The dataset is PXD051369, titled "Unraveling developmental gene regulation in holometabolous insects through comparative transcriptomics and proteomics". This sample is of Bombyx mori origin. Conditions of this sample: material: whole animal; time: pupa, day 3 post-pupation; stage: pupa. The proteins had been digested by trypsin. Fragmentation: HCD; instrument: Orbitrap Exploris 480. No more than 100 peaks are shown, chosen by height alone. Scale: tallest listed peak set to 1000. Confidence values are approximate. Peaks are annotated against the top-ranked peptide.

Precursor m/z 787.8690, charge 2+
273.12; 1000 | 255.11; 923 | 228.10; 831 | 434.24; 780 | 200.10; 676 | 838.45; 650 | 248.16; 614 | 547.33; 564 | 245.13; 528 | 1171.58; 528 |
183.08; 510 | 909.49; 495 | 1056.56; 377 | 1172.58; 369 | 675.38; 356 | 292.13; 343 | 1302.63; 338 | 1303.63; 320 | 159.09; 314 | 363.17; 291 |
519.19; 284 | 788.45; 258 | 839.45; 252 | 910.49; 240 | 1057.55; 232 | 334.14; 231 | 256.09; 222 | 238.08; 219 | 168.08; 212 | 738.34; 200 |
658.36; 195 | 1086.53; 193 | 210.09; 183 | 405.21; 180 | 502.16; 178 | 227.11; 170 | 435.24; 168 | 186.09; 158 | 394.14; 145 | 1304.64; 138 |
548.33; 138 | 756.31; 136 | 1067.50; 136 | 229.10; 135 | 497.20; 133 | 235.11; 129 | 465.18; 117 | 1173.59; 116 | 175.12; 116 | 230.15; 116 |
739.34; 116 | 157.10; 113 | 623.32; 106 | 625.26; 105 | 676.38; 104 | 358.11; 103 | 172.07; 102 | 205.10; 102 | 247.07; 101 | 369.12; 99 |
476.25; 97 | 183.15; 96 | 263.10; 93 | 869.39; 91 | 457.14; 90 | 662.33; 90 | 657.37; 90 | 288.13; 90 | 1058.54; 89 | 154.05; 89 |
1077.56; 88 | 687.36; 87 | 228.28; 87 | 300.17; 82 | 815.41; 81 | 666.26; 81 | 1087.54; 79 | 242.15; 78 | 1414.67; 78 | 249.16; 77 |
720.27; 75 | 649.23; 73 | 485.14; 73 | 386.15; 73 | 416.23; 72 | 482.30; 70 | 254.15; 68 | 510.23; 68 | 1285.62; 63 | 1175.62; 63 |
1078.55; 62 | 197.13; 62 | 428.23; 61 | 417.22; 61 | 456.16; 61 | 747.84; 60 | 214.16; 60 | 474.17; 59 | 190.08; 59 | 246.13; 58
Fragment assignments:
248.16	y2
434.24	y3
547.33	y4
675.38	y5
838.45	y6
909.49	y7
1056.56	y8
1171.58	y9
1302.63	y10
172.07	b1
273.12	b2
519.19	b4
666.26	b5
230.15	y2-H2O
416.23	y3-H2O
417.22	y3-NH3
657.37	y5-H2O
658.36	y5-NH3
255.11	b2-H2O
386.15	b3-H2O
502.16	b4-NH3
649.23	b5-NH3
720.27	b6-NH3
245.13	a2
214.16	internal-QL-CO
235.11	internal-AY
242.15	internal-QL
247.07	internal-MD
263.10	internal-DF
288.13	internal-WT
292.13	internal-YQ
300.17	internal-LW
334.14	internal-DFA
363.17	internal-AYQ
394.14	internal-MDF
405.21	internal-YQL
428.23	internal-QLW
465.18	internal-MDFA
476.25	internal-AYQL
497.20	internal-DFAY
510.23	internal-FAYQ
159.09	imm(W)
246.13	a2 M+1
249.16	y2 M+1
435.24	y3 M+1
548.33	y4 M+1
676.38	y5 M+1
839.45	y6 M+1
910.49	y7 M+1
1057.55	y8 M+1
1172.58	y9 M+1
1173.59	y9 M+2
1303.63	y10 M+1
1304.64	y10 M+2
Peptide call: [Carbamidomethyl]-NTMDFAYQLWTK
Match confidence: favoured, 70%
Also possible: none in contention
Measured neutral mass: 1573.723 Da